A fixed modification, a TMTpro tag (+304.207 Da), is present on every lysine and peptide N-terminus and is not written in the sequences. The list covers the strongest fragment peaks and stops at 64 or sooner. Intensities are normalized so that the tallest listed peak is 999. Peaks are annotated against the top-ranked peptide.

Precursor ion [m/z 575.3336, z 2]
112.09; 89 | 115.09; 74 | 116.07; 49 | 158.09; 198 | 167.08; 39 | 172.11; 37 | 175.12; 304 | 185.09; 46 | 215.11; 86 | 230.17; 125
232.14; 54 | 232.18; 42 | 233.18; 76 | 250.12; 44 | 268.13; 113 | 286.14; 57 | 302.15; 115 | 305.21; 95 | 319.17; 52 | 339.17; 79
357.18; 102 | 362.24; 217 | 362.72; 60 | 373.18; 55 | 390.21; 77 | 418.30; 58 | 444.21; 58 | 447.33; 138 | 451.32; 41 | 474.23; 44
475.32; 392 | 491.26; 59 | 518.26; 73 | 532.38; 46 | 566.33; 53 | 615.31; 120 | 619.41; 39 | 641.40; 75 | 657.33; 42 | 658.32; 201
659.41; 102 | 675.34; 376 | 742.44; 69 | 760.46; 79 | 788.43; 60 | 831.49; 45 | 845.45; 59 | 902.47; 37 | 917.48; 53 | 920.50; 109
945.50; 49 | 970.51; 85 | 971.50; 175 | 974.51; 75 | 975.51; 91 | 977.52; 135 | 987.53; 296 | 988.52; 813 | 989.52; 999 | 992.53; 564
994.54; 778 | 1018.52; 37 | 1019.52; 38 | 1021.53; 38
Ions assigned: 175.12 = y1, 232.14 = y2, 319.17 = y3, 390.21 = y4, 491.26 = y5, 675.34 = y7, 788.43 = y8, 362.24 = b1, 475.32 = b2, 659.41 = b4, 760.46 = b5, 831.49 = b6, 158.09 = y1-17, 215.11 = y2-17, 302.15 = y3-17, 373.18 = y4-17, 474.23 = y5-17, 657.33 = y7-18, 658.32 = y7-17, 641.40 = b4-18, 742.44 = b5-18, 447.33 = a2, 566.33 = precursor-18(2+), 268.13 = internal-PST-18, 286.14 = internal-PST, 357.18 = internal-PSTA, 444.21 = internal-PSTAS, 112.09 = imm. R-17, 305.21 = cleaved tag
Suggested sequence: GLPSTASGR
Probability correct: 0.99
Close rivals: none
Mass error: +4.5 ppm | Explained intensity: 38% | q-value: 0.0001 | Source protein: Casein kinase I isoform delta (Csnk1d, Q9DC28) | Residues: 325-333 | Neutral mass: 1148.653 Da | Order taken from the database: P3-S4

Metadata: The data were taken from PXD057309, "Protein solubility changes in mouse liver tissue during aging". This sample is of Mus musculus origin. Proteins were cut into peptides with trypsin. Measured on Orbitrap Exploris 480 (HCD).